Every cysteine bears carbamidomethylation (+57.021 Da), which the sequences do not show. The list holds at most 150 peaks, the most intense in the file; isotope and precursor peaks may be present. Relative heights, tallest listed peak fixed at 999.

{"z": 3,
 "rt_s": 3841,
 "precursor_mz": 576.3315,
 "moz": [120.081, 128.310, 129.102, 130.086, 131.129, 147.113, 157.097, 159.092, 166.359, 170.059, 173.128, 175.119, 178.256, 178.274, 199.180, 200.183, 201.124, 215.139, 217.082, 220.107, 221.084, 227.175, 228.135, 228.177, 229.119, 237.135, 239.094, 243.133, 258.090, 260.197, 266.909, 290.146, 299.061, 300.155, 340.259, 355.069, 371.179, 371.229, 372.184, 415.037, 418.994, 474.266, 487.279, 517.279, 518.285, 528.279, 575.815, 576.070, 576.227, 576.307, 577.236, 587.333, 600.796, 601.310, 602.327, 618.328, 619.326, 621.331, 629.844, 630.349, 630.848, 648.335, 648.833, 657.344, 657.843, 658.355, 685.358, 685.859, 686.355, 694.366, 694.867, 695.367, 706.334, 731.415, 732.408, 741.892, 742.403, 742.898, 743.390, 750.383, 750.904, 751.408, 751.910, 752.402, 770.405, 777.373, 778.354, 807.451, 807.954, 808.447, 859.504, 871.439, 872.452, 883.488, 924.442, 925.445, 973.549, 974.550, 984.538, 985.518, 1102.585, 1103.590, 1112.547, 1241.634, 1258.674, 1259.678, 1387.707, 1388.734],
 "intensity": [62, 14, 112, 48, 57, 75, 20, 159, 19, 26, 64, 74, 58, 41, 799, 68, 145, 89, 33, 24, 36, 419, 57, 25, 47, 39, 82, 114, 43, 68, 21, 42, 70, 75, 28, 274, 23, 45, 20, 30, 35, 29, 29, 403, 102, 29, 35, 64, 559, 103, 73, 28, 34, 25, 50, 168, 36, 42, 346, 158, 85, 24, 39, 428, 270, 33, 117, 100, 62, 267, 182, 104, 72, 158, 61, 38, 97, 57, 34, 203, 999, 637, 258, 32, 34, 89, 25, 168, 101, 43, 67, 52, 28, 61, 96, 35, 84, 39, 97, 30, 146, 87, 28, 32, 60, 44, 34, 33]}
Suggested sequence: LLLEGVENKLTPCLK - secure
Modifications: only the fixed ones; Molecular formula: C77H135N19O23S; Precursor mass error: +1.6 ppm; Cleavages seen: 12 of 14; Protein: Long-chain-fatty-acid--CoA ligase 1 (Acsl1, P41216); Residues: 209-223; Species: Mus musculus; Neutral mass: 1725.973 Da
Matched peaks: y1-H2O at 129.102 | y1-NH3 at 130.086 | y1 at 147.113 | internal GV at 157.097 | a2 at 199.180 | a2 isotope at 200.183 | internal VE-CO at 201.124 | internal LT at 215.139 | b2 at 227.175 | b2 isotope at 228.177 | internal VE at 229.119 | internal LE at 243.133 | internal PC at 258.090 | y2 at 260.197 | internal LEG at 300.155 | b3 at 340.259 | y8^2 at 487.279 | y4 at 517.279 | y4 isotope at 518.285 | y5 at 618.328 | y5 isotope at 619.326 | y11-NH3^2 at 621.331 | y11^2 at 629.844 | y11^2 isotope at 630.349 | y11^2 2nd isotope at 630.848 | y12-H2O^2 at 685.358 | y12-H2O^2 isotope at 685.859 | y12-H2O^2 2nd isotope at 686.355 | y12^2 at 694.366 | y12^2 isotope at 694.867 | y12^2 2nd isotope at 695.367 | y6 at 731.415 | y13^2 at 750.904 | y13^2 isotope at 751.408 | y13^2 2nd isotope at 751.910 | y14^2 at 807.451 | y14^2 isotope at 807.954 | y7 at 859.504 | y8 at 973.549 | y8 isotope at 974.550 | y9 at 1102.585 | y9 isotope at 1103.590 | y11 at 1258.674 | y11 isotope at 1259.678

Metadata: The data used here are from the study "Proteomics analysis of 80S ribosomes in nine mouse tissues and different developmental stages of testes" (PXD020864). Sample from Mus musculus. Experimental condition: material: liver; time: adult; extract: 80S ribosome (monosome) proteins. Digestion enzyme: trypsin. Fragmentation by HCD; spectra measured on Orbitrap Fusion Lumos.